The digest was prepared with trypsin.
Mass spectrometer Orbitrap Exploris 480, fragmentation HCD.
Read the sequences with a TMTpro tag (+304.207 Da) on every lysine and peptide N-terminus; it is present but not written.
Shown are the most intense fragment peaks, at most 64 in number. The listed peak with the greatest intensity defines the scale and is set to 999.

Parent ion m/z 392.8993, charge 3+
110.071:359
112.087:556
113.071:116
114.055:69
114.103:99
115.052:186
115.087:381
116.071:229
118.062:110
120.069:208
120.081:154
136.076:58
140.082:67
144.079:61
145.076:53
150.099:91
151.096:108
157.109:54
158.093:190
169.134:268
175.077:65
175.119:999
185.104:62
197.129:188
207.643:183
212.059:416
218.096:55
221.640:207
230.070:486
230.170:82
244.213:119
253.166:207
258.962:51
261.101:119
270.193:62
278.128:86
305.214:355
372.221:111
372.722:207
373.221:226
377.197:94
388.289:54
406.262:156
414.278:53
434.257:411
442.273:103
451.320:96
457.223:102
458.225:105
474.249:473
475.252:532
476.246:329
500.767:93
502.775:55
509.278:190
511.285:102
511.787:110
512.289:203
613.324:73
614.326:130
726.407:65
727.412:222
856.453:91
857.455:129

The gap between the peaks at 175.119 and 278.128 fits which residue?
The distance between the peaks is 103.009, which fits the residue mass of cysteine (C), 103.009.

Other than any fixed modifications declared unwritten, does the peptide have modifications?
Nope.

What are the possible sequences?
EIRPVCR [99%]

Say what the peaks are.
112.09 imm R-NH3; 157.11 y1-H2O; 158.09 y1-NH3; 175.12 y1; 261.10 y2-NH3; 278.13 y2; 305.21 whole tag; 372.22 y6++; 377.20 y3; 406.26 a1; 434.26 b1; 457.22 y4-NH3; 474.25 y4; 613.32 y5-NH3; 726.41 y6-NH3

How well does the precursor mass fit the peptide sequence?
theoretical_mz=392.8996; error=-0.7 ppm.